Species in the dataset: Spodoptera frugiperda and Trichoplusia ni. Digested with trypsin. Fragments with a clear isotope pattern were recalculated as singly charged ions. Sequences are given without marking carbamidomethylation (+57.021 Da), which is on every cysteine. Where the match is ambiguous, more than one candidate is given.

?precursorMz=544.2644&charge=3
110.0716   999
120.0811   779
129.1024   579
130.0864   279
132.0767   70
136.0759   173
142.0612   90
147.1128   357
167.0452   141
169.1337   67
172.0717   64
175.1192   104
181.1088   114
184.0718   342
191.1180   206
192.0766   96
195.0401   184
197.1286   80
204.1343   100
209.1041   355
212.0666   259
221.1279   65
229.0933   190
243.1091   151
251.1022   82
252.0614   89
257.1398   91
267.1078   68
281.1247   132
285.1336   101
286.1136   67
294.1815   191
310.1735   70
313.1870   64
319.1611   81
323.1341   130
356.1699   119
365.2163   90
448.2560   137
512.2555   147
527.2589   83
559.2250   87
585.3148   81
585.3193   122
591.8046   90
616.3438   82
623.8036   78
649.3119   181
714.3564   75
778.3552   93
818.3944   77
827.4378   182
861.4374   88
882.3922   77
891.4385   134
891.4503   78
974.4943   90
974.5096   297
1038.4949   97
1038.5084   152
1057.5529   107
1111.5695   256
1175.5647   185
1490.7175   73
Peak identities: imm H (110.0716) | imm F (120.0811) | y1-H2O (129.1024) | y1-NH3 (130.0864) | y1 (147.1128) | NG internal (172.0717) | AH-CO internal (181.1088) | AH internal (209.1041) | b2-NH3 (212.0666) | b2 (229.0933) | HF-CO internal (257.1398) | EH internal (267.1078) | HF internal (285.1336) | b3 (286.1136) | y2 (294.1815) | AHF internal (356.1699) | y3 (365.2163) | y4-CH4SO (448.2560) | y4 (512.2555) | HFLE internal (527.2589) | y5-CH4SO (585.3148) | y10-CH4SO 2+ (591.8046) | y10 2+ (623.8036) | y5 (649.3119) | y6-CH4SO (714.3564) | y6 (778.3552) | y7-CH4SO (827.4378) | y7 (891.4385) | y8-CH4SO (974.5096) | y8 (1038.5084) | y9-CH4SO (1111.5695) | y9 (1175.5647)
Likeliest peptide: NNGVAHFLEHM[Oxidation]AFK
Assignment confidence: 99%
Formula: C73H107N21O20S | Share of listed intensity explained: 66% | Bonds covered: 12 of 13 | Measured neutral mass: 1629.771 Da